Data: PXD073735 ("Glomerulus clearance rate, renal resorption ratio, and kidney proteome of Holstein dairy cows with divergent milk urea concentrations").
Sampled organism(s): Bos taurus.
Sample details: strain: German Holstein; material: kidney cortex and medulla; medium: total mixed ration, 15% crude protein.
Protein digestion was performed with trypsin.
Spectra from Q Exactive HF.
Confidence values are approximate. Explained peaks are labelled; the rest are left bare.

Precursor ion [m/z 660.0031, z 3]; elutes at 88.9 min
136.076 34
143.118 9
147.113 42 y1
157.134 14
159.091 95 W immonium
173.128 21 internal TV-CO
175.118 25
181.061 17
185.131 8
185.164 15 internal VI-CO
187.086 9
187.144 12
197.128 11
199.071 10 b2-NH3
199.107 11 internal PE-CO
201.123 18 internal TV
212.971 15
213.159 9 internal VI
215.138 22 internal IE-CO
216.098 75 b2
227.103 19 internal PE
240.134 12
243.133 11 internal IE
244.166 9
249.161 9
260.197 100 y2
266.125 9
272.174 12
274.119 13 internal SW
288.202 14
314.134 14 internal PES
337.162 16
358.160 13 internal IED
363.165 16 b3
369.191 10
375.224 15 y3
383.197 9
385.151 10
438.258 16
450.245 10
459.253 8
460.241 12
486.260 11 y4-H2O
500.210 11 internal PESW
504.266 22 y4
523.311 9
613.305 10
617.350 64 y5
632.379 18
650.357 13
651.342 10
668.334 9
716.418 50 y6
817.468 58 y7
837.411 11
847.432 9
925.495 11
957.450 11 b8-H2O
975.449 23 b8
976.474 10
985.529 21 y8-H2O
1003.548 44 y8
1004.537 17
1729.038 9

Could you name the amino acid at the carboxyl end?
Lysine, K.

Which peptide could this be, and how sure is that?
SQFPESWLWTVIEDLK [very strong]

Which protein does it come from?
Complement C3 (C3, Q2UVX4), residues 763 to 778 (shared; other genes: 1).

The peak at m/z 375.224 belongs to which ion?
The identity of the m/z 375.224 peak is y3: the last 3 residues (DLK), charge 1+.

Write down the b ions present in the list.
b2, b3 and b8.